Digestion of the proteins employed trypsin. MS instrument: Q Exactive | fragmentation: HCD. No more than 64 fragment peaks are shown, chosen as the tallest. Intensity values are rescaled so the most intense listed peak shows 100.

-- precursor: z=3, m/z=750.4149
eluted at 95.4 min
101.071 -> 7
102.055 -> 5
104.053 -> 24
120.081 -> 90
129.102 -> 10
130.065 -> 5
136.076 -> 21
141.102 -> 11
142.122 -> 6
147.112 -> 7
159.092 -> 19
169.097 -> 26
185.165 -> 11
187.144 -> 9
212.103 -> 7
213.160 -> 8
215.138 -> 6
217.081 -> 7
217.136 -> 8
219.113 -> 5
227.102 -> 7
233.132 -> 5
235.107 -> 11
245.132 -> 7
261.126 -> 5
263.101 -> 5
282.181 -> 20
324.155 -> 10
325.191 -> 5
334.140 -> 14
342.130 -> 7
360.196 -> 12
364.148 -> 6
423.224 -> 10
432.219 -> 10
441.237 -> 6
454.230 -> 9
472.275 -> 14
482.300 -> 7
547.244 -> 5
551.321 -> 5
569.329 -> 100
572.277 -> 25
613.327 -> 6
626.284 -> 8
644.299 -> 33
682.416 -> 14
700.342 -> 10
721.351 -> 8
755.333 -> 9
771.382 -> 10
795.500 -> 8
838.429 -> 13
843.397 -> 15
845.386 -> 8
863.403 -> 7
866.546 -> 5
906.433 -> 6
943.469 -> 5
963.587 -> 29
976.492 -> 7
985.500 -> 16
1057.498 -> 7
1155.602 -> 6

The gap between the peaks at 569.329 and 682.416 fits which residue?
Observed difference: 113.087. Matching residue: leucine or isoleucine (L/I). Residue mass: 113.084.

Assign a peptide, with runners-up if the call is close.
LVGDPNLEFVAMPALLPPEVK
Chance of being right: 0.99

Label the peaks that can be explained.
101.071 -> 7 ?
102.055 -> 5 E immonium
104.053 -> 24 M immonium
120.081 -> 90 F immonium
129.102 -> 10 y(1)-H2O
130.065 -> 5 ?
136.076 -> 21 ?
141.102 -> 11 int(PA-CO)
142.122 -> 6 ?
147.112 -> 7 y(1)
159.092 -> 19 ?
169.097 -> 26 int(PA)
185.165 -> 11 a(2)
187.144 -> 9 ?
212.103 -> 7 int(PN)
213.160 -> 8 b(2)
215.138 -> 6 ?
217.081 -> 7 ?
217.136 -> 8 ?
219.113 -> 5 ?
227.102 -> 7 int(PE)
233.132 -> 5 ?
235.107 -> 11 ?
245.132 -> 7 ?
261.126 -> 5 ?
263.101 -> 5 ?
282.181 -> 20 int(PAL)
324.155 -> 10 int(PPE)
325.191 -> 5 ?
334.140 -> 14 ?
342.130 -> 7 ?
360.196 -> 12 ?
364.148 -> 6 ?
423.224 -> 10 int(PPEV)
432.219 -> 10 ?
441.237 -> 6 ?
454.230 -> 9 int(PNLE)
472.275 -> 14 y(4)
482.300 -> 7 y(9)^2
547.244 -> 5 ?
551.321 -> 5 y(5)-H2O
569.329 -> 100 y(5)
572.277 -> 25 ?
613.327 -> 6 ?
626.284 -> 8 ?
644.299 -> 33 ?
682.416 -> 14 y(6)
700.342 -> 10 ?
721.351 -> 8 ?
755.333 -> 9 ?
771.382 -> 10 ?
795.500 -> 8 y(7)
838.429 -> 13 b(8)
843.397 -> 15 ?
845.386 -> 8 ?
863.403 -> 7 ?
866.546 -> 5 ?
906.433 -> 6 ?
943.469 -> 5 ?
963.587 -> 29 y(9)
976.492 -> 7 ?
985.500 -> 16 b(9)
1057.498 -> 7 ?
1155.602 -> 6 b(11)

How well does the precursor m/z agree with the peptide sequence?
Since the calculated m/z is 750.4132, the error works out to +2.3 ppm.

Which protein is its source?
GTP-binding nuclear protein Ran (Ran, Q9VZ23), residues 168 to 188.

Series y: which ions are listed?
y1, y4, y5, y6, y7 and y9.

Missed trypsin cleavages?
None were missed.